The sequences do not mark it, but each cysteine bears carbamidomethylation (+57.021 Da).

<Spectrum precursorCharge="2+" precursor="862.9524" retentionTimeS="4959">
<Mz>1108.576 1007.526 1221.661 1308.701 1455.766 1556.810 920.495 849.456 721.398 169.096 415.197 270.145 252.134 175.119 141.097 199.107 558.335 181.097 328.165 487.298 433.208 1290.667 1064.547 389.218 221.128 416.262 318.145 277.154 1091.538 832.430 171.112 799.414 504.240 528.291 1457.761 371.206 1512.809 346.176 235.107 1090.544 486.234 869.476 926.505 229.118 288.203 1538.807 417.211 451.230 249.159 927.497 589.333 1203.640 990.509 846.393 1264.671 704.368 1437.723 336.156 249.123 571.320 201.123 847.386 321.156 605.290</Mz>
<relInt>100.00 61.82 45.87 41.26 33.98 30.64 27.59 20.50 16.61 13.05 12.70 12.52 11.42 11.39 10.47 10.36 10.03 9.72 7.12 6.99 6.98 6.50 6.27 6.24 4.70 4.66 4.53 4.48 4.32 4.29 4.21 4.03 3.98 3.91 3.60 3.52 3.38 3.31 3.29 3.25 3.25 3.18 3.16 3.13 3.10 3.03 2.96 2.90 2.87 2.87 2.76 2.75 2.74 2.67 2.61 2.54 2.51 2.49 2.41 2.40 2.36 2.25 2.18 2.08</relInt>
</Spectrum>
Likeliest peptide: APTFSLTSAQYAAQLR
Match probability: 99%
PTMs: none; Elemental formula: C77H121N21O24; Mass error: +0.5 ppm; Bonds covered: 14 of 15; Precursor neutral mass: 1723.890 Da
Identified fragments: y1 = 175.119 | y2 = 288.203 | y3 = 416.262 | y4 = 487.298 | y5 = 558.335 | y6 = 721.398 | y7 = 849.456 | y8 = 920.495 | y9 = 1007.526 | y10 = 1108.576 | y11 = 1221.661 | y12 = 1308.701 | y13 = 1455.766 | y14 = 1556.810 | b2 = 169.096 | b3 = 270.145 | b4 = 417.211 | b5 = 504.240 | y6-NH3 = 704.368 | y7-NH3 = 832.430 | y10-NH3 = 1091.538 | y11-H2O = 1203.640 | y14-H2O = 1538.807 | b3-H2O = 252.134 | b5-H2O = 486.234 | a4 = 389.218 | internal PT-CO = 171.112 | internal PT-H2O = 181.097 | internal PT = 199.107 | internal SL = 201.123 | internal TF-CO = 221.128 | internal FS = 235.107 | internal TF = 249.123 | internal TFS-H2O = 318.145 | internal PTF-H2O = 328.165 | internal TFS = 336.156 | internal PTF = 346.176 | internal PTFS = 433.208

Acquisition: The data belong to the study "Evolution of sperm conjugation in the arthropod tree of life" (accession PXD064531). The sample: organism: Cuerna striata; material: spermatostyles (pooled from several males); extract: SDS-PAGE gel slice, in-gel tryptic digest; fraction: gel slice 2. Digestion protease: trypsin. Analysis was carried out on Orbitrap Fusion Lumos.